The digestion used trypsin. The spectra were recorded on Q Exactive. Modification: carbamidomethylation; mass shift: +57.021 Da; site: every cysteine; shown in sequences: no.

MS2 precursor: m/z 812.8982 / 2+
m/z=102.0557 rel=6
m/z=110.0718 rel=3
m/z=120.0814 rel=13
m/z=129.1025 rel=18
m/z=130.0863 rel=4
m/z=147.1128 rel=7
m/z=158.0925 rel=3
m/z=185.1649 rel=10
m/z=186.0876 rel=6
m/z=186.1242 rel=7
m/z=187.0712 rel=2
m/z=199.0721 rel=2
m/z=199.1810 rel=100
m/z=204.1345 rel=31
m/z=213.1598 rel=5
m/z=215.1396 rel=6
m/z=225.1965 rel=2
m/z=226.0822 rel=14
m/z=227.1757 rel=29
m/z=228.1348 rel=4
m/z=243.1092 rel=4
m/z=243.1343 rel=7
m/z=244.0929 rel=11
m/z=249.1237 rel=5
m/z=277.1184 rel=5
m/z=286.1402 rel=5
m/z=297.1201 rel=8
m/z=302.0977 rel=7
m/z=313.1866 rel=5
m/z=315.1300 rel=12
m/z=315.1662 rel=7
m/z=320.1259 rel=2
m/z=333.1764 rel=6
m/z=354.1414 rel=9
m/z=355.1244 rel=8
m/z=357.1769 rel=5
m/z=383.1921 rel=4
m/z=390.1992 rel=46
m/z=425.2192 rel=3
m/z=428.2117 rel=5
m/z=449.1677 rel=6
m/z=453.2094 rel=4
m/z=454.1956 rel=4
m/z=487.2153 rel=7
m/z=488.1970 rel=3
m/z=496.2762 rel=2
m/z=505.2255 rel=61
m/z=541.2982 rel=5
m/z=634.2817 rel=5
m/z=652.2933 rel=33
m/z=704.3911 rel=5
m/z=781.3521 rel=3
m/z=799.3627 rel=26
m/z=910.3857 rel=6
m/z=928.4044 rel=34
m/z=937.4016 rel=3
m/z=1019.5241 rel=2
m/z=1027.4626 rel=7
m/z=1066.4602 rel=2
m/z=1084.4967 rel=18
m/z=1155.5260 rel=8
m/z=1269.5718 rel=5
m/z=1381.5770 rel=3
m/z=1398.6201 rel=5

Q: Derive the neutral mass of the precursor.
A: 1623.782 Da, calculated as (m/z − 1.00728) × 2.

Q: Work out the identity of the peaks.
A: 147.1128 y1 +K, 204.1345 y2 +G, 333.1764 y3 +E, 390.1992 y4 +G, 505.2255 y5 +N[Deamidated], 652.2933 y6 +F, 799.3627 y7 +F, 928.4044 y8 +E, 1084.4967 y10 +GV, 1155.5260 y11 +A, 1269.5718 y12 +N, 1398.6201 y13 +E, 227.1757 b2 +LI, 541.2982 b5 +ENA, 129.1025 y1-H2O, 130.0863 y1-NH3, 186.1242 y2-H2O, 315.1662 y3-H2O, 487.2153 y5-H2O, 488.1970 y5-NH3, 634.2817 y6-H2O, 781.3521 y7-H2O, 910.3857 y8-H2O, 199.1810 a2, 158.0925 int. NA-CO, 186.0876 int. NA, 187.0712 int. GE, 215.1396 int. IE-CO, 226.0822 int. EN-H2O, 228.1348 int. AGV, 243.1092 int. NAG, 243.1343 int. IE, 244.0929 int. EN, 249.1237 int. EF-CO, 277.1184 int. EF, 286.1402 int. GVE, 297.1201 int. ENA-H2O, 302.0977 int. N[Deamidated]GE, 315.1300 int. ENA, 320.1259 int. FN[Deamidated]G, 357.1769 int. IEN, 428.2117 int. IENA, 449.1677 int. FN[Deamidated]GE, 102.0557 imm. E, 120.0814 imm. F

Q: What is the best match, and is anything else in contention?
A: LIENAGVEFFN[Deamidated]GEGK, 99%

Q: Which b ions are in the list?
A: b2 and b5.

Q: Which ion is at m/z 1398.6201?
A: The ion y13 accounts for m/z 1398.6201: the last 13 residues (ENAGVEFFNGEGK), charge 1+.

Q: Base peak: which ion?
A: That's a2 at m/z 199.1810, in other words the first 2 residues (LI), charge 1+, minus CO.